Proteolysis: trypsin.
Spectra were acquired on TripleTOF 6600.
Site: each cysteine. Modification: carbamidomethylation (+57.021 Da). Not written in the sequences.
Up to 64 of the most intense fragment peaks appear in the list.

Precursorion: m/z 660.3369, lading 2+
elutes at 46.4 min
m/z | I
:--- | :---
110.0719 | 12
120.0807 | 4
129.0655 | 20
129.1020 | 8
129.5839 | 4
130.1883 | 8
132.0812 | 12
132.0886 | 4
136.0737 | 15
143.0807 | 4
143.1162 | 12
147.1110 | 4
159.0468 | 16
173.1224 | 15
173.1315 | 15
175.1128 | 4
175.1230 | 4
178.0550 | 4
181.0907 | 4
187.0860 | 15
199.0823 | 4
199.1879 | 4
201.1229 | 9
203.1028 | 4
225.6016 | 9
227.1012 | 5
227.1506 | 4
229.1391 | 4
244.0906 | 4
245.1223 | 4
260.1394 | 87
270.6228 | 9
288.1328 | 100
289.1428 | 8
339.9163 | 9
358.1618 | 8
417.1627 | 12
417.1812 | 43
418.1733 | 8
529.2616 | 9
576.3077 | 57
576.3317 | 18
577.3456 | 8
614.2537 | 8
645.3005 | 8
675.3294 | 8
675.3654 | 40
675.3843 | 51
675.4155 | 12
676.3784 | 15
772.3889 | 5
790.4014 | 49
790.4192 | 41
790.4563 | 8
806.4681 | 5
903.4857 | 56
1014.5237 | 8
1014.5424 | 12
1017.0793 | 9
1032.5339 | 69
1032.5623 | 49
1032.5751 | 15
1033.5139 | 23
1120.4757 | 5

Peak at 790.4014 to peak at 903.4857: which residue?
Between the peaks lies a gap of 113.0843, matching leucine or isoleucine (L/I), for which the residue mass is 113.0841.

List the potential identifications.
  TWELDVGGLSSR (prob. 99%)

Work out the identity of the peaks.
175.1230 y1, 576.3077 y6, 675.3843 y7, 790.4014 y8, 903.4857 y9, 1032.5339 y10, 288.1328 b2, 417.1812 b3, 645.3005 b5, 245.1223 y2-NH3, 772.3889 y8-H2O, 1014.5237 y10-H2O, 260.1394 a2, 173.1315 internal LS-CO, 201.1229 internal LS, 358.1618 internal ELD, 676.3784 y7 isotope